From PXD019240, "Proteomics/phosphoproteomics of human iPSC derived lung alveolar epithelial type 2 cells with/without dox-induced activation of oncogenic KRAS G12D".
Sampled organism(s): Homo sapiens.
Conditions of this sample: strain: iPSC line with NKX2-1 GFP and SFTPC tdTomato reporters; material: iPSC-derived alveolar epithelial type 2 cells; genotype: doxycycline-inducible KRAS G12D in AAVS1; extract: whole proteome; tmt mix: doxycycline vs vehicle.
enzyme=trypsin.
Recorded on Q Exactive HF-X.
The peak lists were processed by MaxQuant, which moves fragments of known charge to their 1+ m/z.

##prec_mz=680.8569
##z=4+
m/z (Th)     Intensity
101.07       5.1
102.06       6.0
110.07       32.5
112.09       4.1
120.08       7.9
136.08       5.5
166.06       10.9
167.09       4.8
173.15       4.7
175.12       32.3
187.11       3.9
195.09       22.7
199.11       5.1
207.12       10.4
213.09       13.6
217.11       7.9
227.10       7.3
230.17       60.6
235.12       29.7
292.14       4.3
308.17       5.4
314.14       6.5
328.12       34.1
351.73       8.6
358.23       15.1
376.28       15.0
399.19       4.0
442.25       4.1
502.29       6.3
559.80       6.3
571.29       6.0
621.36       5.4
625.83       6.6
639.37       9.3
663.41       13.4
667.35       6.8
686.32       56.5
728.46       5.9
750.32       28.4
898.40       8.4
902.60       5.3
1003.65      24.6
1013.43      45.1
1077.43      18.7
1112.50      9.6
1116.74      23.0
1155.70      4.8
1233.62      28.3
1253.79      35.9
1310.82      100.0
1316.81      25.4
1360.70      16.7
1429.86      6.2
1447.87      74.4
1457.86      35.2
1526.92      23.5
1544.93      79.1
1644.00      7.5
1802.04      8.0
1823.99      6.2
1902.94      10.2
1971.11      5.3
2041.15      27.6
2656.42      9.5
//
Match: [+229.1629]-M[+15.9949]EEDPDDVPHGHITSLAVK[+229.1629]R (very strong)
Elemental formula: C111[13C]8H192N30[15N]2O38S; Calculated mass: 2719.4005 Da; Protein: N-alpha-acetyltransferase 10 (NAA10, P41227); Residues: 60-79; Taxon: Homo sapiens; Precursor neutral mass: 2719.398 Da; Stretches of unproven order: M1-D4, P5-D7, S15-K19
Assignments: y(1) at 175.12 | y(6) at 902.60 | y(7) at 1003.65 | y(8) at 1116.74 | y(9) at 1253.79 | y(10) at 1310.82 | y(11) at 1447.87 | y(12) at 1544.93 | y(13) at 1644.00 | y(16) at 1971.11 | b(4) at 750.32 | b(7) at 1077.43 | y(11)-H2O at 1429.86 | y(12)-H2O at 1526.92 | b(2)-CH4SO at 442.25 | b(3)-CH4SO at 571.29 | b(4)-CH4SO at 686.32 | b(6)-CH4SO at 898.40 | b(7)-CH4SO at 1013.43 | b(8)-CH4SO at 1112.50 | int HG-CO at 167.09 | int HG at 195.09 | int PH-CO at 207.12 | int DP at 213.09 | int PH at 235.12 | int PHG at 292.14 | int GHI at 308.17 | int DPD at 328.12 | Imm-E at 102.06 | Imm-H at 110.07 | Imm-R-NH3 at 112.09 | intact tag at 230.17